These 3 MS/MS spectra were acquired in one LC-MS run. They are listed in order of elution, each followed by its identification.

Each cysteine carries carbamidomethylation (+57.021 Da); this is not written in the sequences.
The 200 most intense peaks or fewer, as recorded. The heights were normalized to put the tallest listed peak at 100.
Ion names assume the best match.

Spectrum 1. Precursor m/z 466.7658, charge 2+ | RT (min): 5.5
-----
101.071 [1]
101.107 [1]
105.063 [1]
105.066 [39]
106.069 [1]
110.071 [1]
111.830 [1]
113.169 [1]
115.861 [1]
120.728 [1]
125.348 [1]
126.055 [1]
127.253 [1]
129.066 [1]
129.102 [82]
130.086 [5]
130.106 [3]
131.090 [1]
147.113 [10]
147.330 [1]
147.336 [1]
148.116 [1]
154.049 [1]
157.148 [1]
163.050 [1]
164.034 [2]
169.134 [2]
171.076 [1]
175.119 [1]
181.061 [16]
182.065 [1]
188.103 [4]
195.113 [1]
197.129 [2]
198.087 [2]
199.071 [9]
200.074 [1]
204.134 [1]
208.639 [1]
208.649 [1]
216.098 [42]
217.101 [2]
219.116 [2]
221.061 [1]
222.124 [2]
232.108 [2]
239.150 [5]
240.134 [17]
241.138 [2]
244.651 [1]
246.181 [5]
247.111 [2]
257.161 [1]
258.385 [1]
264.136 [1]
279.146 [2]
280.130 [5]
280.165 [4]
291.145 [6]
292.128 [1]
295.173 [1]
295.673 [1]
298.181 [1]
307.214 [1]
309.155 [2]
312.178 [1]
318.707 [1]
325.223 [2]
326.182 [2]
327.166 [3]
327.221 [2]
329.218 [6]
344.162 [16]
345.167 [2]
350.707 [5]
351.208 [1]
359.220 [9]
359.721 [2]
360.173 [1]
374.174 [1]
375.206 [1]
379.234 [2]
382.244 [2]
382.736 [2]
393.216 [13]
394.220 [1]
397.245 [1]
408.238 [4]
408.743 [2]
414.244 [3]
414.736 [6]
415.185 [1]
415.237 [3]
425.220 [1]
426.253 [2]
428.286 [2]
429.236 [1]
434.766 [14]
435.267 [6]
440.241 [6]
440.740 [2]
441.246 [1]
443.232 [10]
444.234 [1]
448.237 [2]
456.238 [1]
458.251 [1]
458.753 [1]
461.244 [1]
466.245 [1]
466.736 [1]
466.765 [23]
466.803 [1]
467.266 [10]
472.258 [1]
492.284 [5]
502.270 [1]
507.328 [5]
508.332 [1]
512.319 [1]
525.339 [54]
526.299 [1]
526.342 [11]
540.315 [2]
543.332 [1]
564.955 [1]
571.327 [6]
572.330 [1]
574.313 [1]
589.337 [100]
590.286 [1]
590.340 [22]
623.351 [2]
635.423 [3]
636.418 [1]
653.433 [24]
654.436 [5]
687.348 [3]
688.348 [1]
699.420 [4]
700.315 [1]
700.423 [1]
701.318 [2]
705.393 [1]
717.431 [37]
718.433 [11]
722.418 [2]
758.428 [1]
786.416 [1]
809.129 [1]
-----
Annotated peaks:
mz,ion
147.113,y1 +K
246.181,y2 +V
393.216,y3 +M[Oxidation]
492.284,y4 +V
589.337,y5 +P
295.173,y5++
717.431,y6 +K
359.220,y6++
216.098,b2 +SQ
540.315,b5 +KPV
687.348,b6 +M[Oxidation]
786.416,b7 +V
129.102,y1-H2O
130.086,y1-NH3
329.218,y3-CH4SO
375.206,y3-H2O
428.286,y4-CH4SO
525.339,y5-CH4SO
653.433,y6-CH4SO
327.221,y6-CH4SO++
350.707,y6-NH3++
414.736,y7-NH3++
198.087,b2-H2O
199.071,b2-NH3
326.182,b3-H2O
327.166,b3-NH3
623.351,b6-CH4SO
722.418,b7-CH4SO
188.103,a2
512.319,a5
434.766,parent-CH4SO++
458.251,parent-NH3++
466.765,parent++
169.134,internal-PV-CO
197.129,internal-PV
219.116,internal-VM[Oxidation]-CO
247.111,internal-VM[Oxidation]
257.161,internal-QK
325.223,internal-KPV
344.162,internal-PVM[Oxidation]
443.232,internal-PVM[Oxidation]V
472.258,internal-KPVM[Oxidation]
101.071,imm Q
101.107,imm K
130.106,y1-H2O isotope
131.090,y1-NH3 isotope
148.116,y1 isotope
200.074,b2-NH3 isotope
217.101,b2 isotope
295.673,y5++ isotope
345.167,internal-PVM[Oxidation] isotope
351.208,y6-NH3++ isotope
359.721,y6++ isotope
394.220,y3 isotope
415.237,y7-NH3++ isotope
435.267,parent-CH4SO++ isotope
444.234,internal-PVM[Oxidation]V isotope
458.753,parent-NH3++ isotope
467.266,parent++ isotope
526.342,y5-CH4SO isotope
590.340,y5 isotope
654.436,y6-CH4SO isotope
688.348,b6 isotope
718.433,y6 isotope
Rank 1: SQKPVM[Oxidation]VK (99%)

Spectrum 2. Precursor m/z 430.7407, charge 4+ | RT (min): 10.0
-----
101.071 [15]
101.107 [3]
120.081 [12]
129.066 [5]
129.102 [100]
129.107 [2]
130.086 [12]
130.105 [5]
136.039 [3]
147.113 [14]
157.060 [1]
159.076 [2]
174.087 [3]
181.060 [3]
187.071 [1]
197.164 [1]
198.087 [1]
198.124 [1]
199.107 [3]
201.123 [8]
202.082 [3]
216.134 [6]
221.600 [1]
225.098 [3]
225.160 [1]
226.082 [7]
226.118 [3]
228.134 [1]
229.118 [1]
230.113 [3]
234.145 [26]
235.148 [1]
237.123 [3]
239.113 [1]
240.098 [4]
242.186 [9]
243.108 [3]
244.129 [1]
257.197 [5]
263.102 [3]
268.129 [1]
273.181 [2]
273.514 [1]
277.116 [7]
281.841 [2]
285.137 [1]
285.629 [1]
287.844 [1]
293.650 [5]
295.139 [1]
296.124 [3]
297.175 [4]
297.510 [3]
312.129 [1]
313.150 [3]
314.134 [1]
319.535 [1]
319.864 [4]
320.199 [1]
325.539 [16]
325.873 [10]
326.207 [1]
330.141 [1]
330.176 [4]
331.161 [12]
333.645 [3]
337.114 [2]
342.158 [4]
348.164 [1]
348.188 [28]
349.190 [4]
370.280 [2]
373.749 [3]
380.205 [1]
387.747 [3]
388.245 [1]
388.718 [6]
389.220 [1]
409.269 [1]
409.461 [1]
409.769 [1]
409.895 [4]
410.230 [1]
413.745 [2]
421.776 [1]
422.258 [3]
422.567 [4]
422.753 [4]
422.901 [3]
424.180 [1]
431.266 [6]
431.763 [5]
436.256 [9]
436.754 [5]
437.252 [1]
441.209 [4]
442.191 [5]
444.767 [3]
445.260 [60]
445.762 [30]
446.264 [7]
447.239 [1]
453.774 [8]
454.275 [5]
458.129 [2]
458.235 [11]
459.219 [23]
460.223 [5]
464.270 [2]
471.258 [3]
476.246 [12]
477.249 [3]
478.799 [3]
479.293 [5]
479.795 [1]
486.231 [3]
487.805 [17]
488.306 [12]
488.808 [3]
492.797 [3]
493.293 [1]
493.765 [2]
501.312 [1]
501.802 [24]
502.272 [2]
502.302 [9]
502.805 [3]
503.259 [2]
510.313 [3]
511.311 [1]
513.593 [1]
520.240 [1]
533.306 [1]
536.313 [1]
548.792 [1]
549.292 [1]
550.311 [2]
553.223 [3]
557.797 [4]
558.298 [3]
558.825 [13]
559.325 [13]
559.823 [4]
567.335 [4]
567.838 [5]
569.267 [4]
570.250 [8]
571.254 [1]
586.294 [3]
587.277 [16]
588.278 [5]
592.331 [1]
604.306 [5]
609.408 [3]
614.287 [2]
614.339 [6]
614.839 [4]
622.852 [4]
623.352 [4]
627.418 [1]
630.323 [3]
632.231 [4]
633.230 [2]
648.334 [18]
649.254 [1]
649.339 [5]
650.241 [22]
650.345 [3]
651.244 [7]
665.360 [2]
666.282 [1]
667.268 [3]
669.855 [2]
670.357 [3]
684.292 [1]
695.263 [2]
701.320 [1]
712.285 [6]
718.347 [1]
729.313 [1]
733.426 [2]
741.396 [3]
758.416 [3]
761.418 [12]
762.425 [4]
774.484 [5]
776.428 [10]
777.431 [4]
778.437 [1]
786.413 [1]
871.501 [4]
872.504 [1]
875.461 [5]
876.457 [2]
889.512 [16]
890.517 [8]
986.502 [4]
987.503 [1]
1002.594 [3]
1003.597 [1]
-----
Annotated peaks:
mz,ion
147.113,y1 +K
648.334,y5
776.428,y6 +K
388.718,y6++
889.512,y7 +L
445.260,y7++
297.175,y7+++
1002.594,y8 +I
501.802,y8++
129.102,y1-H2O
130.086,y1-NH3
242.186,y2-H2O
630.323,y5-H2O
758.416,y6-H2O
380.205,y6-NH3++
871.501,y7-H2O
436.256,y7-H2O++
492.797,y8-H2O++
701.320,b6-NH3
101.071,imm Q
101.107,imm K
130.105,y1-H2O isotope
297.510,y7+++ isotope
389.220,y6++ isotope
436.754,y7-H2O++ isotope
437.252,y7-H2O++ 2nd isotope
445.762,y7++ isotope
446.264,y7++ 2nd isotope
502.302,y8++ isotope
502.805,y8++ 2nd isotope
649.339,y5 isotope
650.345,y5 2nd isotope
777.431,y6 isotope
778.437,y6 2nd isotope
872.504,y7-H2O isotope
890.517,y7 isotope
1003.597,y8 isotope
Rank 1: M[Oxidation]AEEKLILKMEQIK (90%)

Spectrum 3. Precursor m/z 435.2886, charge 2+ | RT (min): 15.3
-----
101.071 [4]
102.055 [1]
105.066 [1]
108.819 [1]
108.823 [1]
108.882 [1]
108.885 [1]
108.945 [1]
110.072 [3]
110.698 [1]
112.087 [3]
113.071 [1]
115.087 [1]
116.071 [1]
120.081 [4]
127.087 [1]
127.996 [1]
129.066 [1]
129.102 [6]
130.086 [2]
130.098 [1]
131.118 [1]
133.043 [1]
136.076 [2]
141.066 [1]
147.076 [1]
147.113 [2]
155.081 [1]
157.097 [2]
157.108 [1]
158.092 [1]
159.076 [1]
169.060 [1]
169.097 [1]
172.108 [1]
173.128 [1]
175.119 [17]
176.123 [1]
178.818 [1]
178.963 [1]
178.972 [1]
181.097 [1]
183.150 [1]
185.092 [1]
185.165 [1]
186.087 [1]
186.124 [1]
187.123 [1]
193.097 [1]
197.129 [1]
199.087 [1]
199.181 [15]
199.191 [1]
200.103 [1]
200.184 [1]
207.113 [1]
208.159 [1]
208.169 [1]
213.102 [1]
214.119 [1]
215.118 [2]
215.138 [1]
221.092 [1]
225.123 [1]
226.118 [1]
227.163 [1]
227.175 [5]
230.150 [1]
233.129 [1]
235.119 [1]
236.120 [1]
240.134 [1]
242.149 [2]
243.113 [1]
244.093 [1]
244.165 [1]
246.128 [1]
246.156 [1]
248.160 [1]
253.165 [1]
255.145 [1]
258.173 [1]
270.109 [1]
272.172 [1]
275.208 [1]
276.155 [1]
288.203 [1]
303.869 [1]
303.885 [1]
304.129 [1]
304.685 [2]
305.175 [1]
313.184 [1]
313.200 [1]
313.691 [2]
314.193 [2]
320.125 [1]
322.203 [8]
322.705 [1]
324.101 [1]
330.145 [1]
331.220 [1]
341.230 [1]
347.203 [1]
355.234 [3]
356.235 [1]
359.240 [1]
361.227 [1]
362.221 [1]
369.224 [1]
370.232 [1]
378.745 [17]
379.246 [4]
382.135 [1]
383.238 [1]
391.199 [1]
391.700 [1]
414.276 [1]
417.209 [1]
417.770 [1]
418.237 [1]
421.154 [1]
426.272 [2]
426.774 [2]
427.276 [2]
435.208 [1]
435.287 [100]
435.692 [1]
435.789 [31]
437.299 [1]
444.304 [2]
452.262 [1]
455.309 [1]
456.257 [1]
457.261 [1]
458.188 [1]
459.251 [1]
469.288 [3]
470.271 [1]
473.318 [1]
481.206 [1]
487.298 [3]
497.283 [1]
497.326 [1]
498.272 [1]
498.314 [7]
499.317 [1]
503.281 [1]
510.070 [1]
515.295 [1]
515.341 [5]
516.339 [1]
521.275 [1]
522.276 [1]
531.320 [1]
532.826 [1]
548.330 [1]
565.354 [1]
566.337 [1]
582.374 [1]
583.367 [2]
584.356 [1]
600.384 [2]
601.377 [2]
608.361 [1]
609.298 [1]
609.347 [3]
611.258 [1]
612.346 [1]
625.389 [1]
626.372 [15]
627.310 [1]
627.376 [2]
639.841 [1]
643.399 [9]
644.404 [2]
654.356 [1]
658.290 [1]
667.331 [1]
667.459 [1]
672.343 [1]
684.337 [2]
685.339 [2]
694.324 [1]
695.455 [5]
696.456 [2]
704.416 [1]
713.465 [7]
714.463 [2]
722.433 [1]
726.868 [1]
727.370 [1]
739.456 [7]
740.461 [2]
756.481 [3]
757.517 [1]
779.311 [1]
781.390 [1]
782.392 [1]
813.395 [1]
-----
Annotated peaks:
mz,ion
175.119,y1 +R
331.220,y2 +R
444.304,y3 +L
515.341,y4 +A
258.173,y4++
643.399,y5 +Q
322.203,y5++
756.481,y6 +L
378.745,y6++
227.175,b2 +IL
355.234,b3 +Q
426.272,b4 +A
695.455,b6 +LR
157.108,y1-H2O
158.092,y1-NH3
314.193,y2-NH3
427.276,y3-NH3
498.314,y4-NH3
626.372,y5-NH3
313.691,y5-NH3++
739.456,y6-NH3
370.232,y6-NH3++
199.181,a2
667.459,a6
426.774,parent-NH3++
435.287,parent++
172.108,internal-QA-CO
200.103,internal-QA
242.149,internal-LQ
341.230,internal-ALR
469.288,internal-QALR
101.071,imm Q
112.087,imm R-NH3
176.123,y1 isotope
200.184,a2 isotope
322.705,y5++ isotope
356.235,b3 isotope
379.246,y6++ isotope
435.789,parent++ isotope
499.317,y4-NH3 isotope
627.376,y5-NH3 isotope
644.404,y5 isotope
696.456,b6 isotope
740.461,y6-NH3 isotope
Rank 1: ILQALRR (95%)

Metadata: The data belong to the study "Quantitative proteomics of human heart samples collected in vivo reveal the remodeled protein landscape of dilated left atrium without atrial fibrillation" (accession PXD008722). The sample comes from Homo sapiens. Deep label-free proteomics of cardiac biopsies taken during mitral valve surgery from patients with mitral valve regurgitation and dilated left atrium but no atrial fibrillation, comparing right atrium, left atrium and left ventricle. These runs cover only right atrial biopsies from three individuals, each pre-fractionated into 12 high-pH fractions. The sample: material: right atrium biopsy; clinical group: mitral valve regurgitation; fraction: 7. The peptides come from proteins digested with trypsin. Data were collected with HCD fragmentation on Q Exactive.